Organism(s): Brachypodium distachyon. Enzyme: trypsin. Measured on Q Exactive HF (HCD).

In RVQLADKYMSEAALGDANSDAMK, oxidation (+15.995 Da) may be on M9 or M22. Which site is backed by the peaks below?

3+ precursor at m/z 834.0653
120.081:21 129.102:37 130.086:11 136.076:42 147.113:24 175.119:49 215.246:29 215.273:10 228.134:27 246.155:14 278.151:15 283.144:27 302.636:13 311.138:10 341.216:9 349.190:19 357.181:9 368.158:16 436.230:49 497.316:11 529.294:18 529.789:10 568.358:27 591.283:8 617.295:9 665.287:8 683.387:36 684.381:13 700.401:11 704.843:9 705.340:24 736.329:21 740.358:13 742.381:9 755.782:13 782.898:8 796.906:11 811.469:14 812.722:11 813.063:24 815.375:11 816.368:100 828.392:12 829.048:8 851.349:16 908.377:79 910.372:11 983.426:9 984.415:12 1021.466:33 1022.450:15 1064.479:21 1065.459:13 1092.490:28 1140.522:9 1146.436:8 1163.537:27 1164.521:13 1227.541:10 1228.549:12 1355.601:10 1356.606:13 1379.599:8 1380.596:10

Site: M9. Peptide: RVQLADKYM[Oxidation]SEAALGDANSDAMK. M9 accounts for y9 at 908.377, y10 at 1021.466 and y11 at 1092.490, which M22 cannot do.

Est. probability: 99%
Peak annotations: 147.11 [y1] | 278.15 [y2] | 349.19 [y3] | 665.29 [y6] | 736.33 [y7] | 851.35 [y8] | 908.38 [y9] | 1021.47 [y10] | 1092.49 [y11] | 1163.54 [y12] | 1379.60 [y14] | 497.32 [b4] | 568.36 [b5] | 683.39 [b6] | 811.47 [b7] | 704.84 [b12(2+)] | 740.36 [b13(2+)] | 796.91 [b14(2+)] | 129.10 [y1-H2O] | 130.09 [y1-NH3] | 120.08 [b2-NH3(2+)] | 812.72 [precursor-CH4SO(3+)] | 828.39 [precursor-NH3(3+)] | 341.22 [internal VQL] | 136.08 [imm(Y)] | 813.06 [precursor-CH4SO(3+) isotope] | 1380.60 [y14 isotope]